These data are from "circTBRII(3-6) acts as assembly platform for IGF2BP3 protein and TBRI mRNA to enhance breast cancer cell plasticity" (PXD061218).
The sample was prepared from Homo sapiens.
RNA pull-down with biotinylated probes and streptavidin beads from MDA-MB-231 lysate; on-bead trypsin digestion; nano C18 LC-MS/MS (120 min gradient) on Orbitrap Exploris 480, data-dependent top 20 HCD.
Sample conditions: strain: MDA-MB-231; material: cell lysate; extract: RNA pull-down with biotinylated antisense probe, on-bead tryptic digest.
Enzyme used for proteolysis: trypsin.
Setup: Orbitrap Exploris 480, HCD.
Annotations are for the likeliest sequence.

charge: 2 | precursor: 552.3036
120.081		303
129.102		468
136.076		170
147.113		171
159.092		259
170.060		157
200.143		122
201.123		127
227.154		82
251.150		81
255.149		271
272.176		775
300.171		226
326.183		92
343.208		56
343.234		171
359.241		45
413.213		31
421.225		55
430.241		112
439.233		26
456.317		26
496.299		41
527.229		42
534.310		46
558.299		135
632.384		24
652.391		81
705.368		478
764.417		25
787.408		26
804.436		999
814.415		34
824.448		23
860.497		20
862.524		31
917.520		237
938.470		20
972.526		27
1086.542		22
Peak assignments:
ion	m/z
y7	804.436
a2	272.176
y6	705.368
Imm-F	120.081
Imm-W	159.092
y8	917.520
b2	300.171
y5	558.299
y4	430.241
y3-NH3	326.183
y3	343.208
y4-NH3	413.213
y7-NH3	787.408
Matches:
  WIVFQSPAR: very strong, 99%
Molecular formula: C53H78N14O12
Backbone bonds with an ion: 6 of 8
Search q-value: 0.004
Source protein: ATP-dependent DNA/RNA helicase DHX36 (DHX36, Q9H2U1)
Position in protein: 933-941
Taxon: Homo sapiens
Neutral mass: 1102.593 Da
Termini: one end was not made by the enzyme
Order not fixed by the main ion series: P7-R9